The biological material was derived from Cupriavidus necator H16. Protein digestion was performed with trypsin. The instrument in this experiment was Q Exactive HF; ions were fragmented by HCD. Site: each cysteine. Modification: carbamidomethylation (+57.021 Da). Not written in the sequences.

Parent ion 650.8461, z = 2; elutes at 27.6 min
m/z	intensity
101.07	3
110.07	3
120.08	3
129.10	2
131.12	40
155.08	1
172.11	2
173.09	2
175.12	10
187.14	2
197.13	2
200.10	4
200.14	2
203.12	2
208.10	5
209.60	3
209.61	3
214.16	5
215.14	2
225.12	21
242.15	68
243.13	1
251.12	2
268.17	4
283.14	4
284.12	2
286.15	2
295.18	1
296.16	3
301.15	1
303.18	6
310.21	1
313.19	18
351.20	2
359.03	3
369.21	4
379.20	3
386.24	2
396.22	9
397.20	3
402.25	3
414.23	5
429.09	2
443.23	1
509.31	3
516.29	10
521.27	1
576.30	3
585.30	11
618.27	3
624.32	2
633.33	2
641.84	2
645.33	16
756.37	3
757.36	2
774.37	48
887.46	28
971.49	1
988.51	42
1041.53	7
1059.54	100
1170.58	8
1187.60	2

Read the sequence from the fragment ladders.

Precursor m/z 650.8461, charge 2+, neutral mass 1299.678 Da.

Start at 19.018 (water plus a proton) and follow the y series from the C-terminus:
y1 175.12: +156.10 = R
y2 303.18: +128.06 = Q
y3 402.25: +99.07 = V
y4 516.29: +114.04 = N
y5 645.33: +129.04 = E
y6 774.37: +129.04 = E
y7 887.46: +113.09 = L/I
y8 988.51: +101.05 = T
y9 1059.54: +71.03 = A
y10 1187.60: +128.06 = Q
Delta (MH+ - last y): 113.08 = L/I

b ladder, starting at 1.007 for a proton, read from the N-terminus:
b2 242.15: +241.14 = a gap (could be L/I + Q, in either order)
b3 313.19: +71.04 = A
b4 414.23: +101.04 = T

The peptide LQATIEENVQR is the match, with a theoretical mass of 1299.678 Da. These steps cannot tell L from I.

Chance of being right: 99%
Assigned peaks:
101.07 → imm Q
155.08 → internal AT-H2O
172.11 → internal QA-CO
173.09 → internal AT
175.12 → y1
187.14 → internal TI-CO
197.13 → internal TI-H2O
200.10 → internal QA
214.16 → a2
215.14 → internal TI
225.12 → b2-NH3
242.15 → b2
243.13 → internal IE
283.14 → internal QAT-H2O
286.15 → y2-NH3
295.18 → b3-H2O
296.16 → b3-NH3
301.15 → internal QAT
303.18 → y2
313.19 → b3
386.24 → a4
396.22 → b4-H2O
397.20 → b4-NH3
402.25 → y3
414.23 → b4
509.31 → b5-H2O
516.29 → y4
521.27 → y9-H2O++
585.30 → y10-H2O++
641.84 → p-H2O++
645.33 → y5
756.37 → y6-H2O
774.37 → y6
887.46 → y7
971.49 → y8-NH3
988.51 → y8
1041.53 → y9-H2O
1059.54 → y9
1170.58 → y10-NH3
1187.60 → y10